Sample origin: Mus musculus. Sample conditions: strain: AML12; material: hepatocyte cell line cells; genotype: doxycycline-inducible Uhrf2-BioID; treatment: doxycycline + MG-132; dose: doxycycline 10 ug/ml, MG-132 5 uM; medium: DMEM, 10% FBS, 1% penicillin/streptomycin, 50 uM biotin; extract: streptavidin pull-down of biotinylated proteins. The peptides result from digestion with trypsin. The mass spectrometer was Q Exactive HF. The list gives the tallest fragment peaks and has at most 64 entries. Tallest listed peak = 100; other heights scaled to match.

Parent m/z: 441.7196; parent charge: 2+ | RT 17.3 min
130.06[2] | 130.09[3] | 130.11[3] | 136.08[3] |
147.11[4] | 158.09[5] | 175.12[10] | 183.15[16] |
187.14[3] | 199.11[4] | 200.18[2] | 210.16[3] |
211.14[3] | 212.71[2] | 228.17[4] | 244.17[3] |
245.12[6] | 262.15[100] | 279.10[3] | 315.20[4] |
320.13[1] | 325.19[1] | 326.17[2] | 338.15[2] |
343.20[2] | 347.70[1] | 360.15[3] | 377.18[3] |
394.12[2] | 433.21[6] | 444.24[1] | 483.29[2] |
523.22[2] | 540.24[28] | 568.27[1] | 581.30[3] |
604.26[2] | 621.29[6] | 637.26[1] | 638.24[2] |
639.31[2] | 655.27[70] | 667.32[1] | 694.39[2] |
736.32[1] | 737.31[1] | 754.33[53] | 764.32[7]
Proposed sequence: KVDYDSR (very strong)
PTMs: none | Monoisotopic mass: 881.4243 Da | Precursor mass error: +0.4 ppm | Explained intensity: 84% | Bond coverage: 6 of 6 | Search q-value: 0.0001 | Protein match: E3 ubiquitin-protein ligase RBBP6 (Rbbp6, P97868) | Position in protein: 1475-1481 | Measured neutral mass: 881.425 Da | Stretches of unproven order: none
Peaks accounted for:
175.12 → y1 +R
262.15 → y2 +S
377.18 → y3 +D
540.24 → y4 +Y
655.27 → y5 +D
754.33 → y6 +V
228.17 → b2 +KV
343.20 → b3 +D
621.29 → b5 +YD
158.09 → y1-NH3
245.12 → y2-NH3
360.15 → y3-NH3
523.22 → y4-NH3
637.26 → y5-H2O
638.24 → y5-NH3
736.32 → y6-H2O
737.31 → y6-NH3
210.16 → b2-H2O
211.14 → b2-NH3
325.19 → b3-H2O
326.17 → b3-NH3
604.26 → b5-NH3
200.18 → a2
315.20 → a3
433.21 → precursor-NH3++
279.10 → int(DY)
394.12 → int(DYD)
136.08 → Y immonium